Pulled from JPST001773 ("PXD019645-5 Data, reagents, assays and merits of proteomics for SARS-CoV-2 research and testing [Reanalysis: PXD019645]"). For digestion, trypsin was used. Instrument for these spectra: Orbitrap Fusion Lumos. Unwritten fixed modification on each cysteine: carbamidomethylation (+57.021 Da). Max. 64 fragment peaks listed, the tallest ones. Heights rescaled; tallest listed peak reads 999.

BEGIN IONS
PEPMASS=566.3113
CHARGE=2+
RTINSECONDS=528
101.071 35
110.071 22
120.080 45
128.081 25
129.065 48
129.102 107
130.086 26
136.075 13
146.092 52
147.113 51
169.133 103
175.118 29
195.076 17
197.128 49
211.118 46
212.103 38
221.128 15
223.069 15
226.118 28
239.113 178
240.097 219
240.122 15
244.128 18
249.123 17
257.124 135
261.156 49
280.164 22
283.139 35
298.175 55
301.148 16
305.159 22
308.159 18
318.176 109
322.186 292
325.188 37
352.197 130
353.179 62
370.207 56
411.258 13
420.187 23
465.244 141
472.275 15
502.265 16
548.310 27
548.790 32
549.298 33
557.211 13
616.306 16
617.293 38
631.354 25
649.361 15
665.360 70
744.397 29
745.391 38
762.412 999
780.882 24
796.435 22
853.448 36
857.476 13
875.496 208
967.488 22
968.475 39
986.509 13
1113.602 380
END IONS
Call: QQLPVTFGNK
P(correct): 0.99
Lower-ranked matches: none found
Modifications: none
Error: -0.3 ppm
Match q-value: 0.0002
Observed mass: 1130.608 Da
Assigned peaks: 101.071 -> a1, 120.080 -> immonium F, 129.102 -> y1-H2O, 130.086 -> y1-NH3, 147.113 -> y1, 169.133 -> internal PV-CO, 197.128 -> internal PV, 221.128 -> internal TF-CO, 239.113 -> b2-H2O, 240.097 -> b2-NH3, 244.128 -> y2-NH3, 249.123 -> internal TF, 257.124 -> b2, 261.156 -> y2, 280.164 -> internal PVT-H2O, 298.175 -> internal PVT, 301.148 -> y3-NH3, 318.176 -> y3, 352.197 -> b3-H2O, 353.179 -> b3-NH3, 370.207 -> b3, 411.258 -> internal LPVT, 420.187 -> internal TFGN, 465.244 -> y4, 502.265 -> internal PVTFG, 549.298 -> b5-NH3, 616.306 -> internal PVTFGN, 649.361 -> b6-H2O, 665.360 -> y6, 744.397 -> y7-H2O, 745.391 -> y7-NH3, 762.412 -> y7, 796.435 -> b7-H2O, 853.448 -> b8-H2O, 875.496 -> y8, 968.475 -> b9-NH3